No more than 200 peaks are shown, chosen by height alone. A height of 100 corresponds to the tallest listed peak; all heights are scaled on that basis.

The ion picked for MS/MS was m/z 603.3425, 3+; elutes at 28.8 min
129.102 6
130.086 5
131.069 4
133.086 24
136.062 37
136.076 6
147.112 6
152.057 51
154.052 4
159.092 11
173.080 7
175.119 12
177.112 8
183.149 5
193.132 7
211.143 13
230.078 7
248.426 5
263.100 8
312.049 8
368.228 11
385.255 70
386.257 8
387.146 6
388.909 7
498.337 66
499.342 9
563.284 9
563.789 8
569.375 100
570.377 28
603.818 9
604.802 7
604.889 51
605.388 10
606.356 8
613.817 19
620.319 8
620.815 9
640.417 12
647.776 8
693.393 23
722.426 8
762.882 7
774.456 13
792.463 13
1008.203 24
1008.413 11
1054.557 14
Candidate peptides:
* LLEHLSVFDNAALPLR (prob. 99%)
Chemical formula: C83H134N22O23 | Calculated mass: 1806.9992 Da | Error: +3.6 ppm | Intensity explained: 55% | Backbone bonds with an ion: 9 of 15 | Taxon: Caulobacter vibrioides | Measured neutral mass: 1807.006 Da
Marked peaks: y1 at 175.119; int LP-CO at 183.149; y3²⁺ at 193.132; int LP at 211.143; int DN at 230.078; int FD at 263.100; y3-NH3 at 368.228; y3 at 385.255; y3 iso1 at 386.257; y4 at 498.337; y4 iso1 at 499.342; y5 at 569.375; y5 iso1 at 570.377; b5 at 606.356; b11²⁺ at 620.319; b11²⁺ iso1 at 620.815; y6 at 640.417; b6 at 693.393; b7-H2O at 774.456; b7 at 792.463; b9 at 1054.557

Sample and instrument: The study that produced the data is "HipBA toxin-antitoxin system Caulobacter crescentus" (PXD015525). organism=Caulobacter vibrioides NA1000. The sample: strain: NA1000; material: cells; genotype: wild type; time: exponential phase; medium: PYE; extract: SCX fraction, IMAC phosphopeptide enrichment. The peptides result from digestion with trypsin. MS/MS on Q Exactive, fragmentation by HCD.